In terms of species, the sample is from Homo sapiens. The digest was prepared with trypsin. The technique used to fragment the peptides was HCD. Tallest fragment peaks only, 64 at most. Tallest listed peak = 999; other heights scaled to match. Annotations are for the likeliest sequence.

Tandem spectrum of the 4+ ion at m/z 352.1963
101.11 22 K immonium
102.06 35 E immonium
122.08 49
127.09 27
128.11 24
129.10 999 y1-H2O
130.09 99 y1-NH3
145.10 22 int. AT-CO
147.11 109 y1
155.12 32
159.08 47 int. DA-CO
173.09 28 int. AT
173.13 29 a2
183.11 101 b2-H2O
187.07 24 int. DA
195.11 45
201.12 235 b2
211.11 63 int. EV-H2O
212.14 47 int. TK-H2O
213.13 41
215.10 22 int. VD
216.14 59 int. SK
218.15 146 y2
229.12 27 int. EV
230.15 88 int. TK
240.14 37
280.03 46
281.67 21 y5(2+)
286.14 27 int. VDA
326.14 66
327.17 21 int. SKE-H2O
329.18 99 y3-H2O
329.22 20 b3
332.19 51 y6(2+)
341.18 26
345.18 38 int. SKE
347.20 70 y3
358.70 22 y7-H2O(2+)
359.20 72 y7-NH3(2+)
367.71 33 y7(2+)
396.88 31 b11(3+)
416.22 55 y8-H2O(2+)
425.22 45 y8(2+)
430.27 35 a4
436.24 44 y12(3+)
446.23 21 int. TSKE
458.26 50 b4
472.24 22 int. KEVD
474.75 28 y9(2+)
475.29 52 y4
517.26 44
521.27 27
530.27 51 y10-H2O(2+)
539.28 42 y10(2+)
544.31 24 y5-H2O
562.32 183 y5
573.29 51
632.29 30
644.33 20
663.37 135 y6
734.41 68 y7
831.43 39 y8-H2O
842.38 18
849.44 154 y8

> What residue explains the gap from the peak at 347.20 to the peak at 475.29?
Difference 128.09, in line with lysine (K) (residue mass 128.09).

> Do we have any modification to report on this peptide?
None.

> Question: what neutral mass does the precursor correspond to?
From (m/z − 1.00728) × 4 we get 1404.756 Da.

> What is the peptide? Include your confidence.
VTKEVDATSKEAK 99%

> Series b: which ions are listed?
b2, b3, b4 and b11.

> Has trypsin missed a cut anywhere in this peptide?
Missed cleavages: 2; C-terminal to K3 and K10.

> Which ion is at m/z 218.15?
What appears at m/z 218.15 is y2, namely the last 2 residues (AK), charge 1+.

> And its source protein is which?
Craniofacial development protein 1 (CFDP1, Q9UEE9), residues 178 to 190.